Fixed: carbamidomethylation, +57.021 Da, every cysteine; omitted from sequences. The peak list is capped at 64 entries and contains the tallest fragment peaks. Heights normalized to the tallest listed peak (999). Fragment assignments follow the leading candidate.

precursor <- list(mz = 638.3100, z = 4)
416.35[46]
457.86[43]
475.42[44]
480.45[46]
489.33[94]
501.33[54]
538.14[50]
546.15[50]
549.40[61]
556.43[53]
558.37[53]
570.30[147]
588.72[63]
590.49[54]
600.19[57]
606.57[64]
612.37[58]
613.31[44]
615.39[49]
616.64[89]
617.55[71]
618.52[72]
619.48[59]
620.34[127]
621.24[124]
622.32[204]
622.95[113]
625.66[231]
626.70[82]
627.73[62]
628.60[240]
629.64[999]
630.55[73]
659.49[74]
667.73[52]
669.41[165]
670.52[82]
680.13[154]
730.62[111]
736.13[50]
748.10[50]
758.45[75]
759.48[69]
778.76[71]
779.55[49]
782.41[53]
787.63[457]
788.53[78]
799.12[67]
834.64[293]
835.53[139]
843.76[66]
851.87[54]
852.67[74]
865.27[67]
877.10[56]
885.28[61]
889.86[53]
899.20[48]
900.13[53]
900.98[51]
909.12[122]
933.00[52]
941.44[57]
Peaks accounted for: 570.30 (y4), 669.41 (y5 +V), 782.41 (y6 +L), 680.13 (y11(2+)), 730.62 (y12(2+) +T), 787.63 (y13(2+) +N), 909.12 (y15(2+) +NE), 549.40 (b5), 620.34 (b6 +A), 489.33 (b9(2+) +NNE), 670.52 (y5 iso1)
Ranking:
- YKDAAANNENTDMKDSLVFYLK (confident)
Mass error: +0.0 ppm; Bonds covered: 9 of 21; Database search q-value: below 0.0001; Organism: Magallana gigas; Neutral mass: 2549.211 Da

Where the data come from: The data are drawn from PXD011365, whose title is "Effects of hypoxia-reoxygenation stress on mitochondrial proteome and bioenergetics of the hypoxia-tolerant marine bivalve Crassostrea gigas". Material from Magallana gigas was analysed. The sample: material: gill mitochondria; extract: phosphoprotein-enriched mitochondrial proteins. Enzymatic digestion was performed using trypsin. Low-resolution MS/MS; allow 0.5 m/z on fragment masses.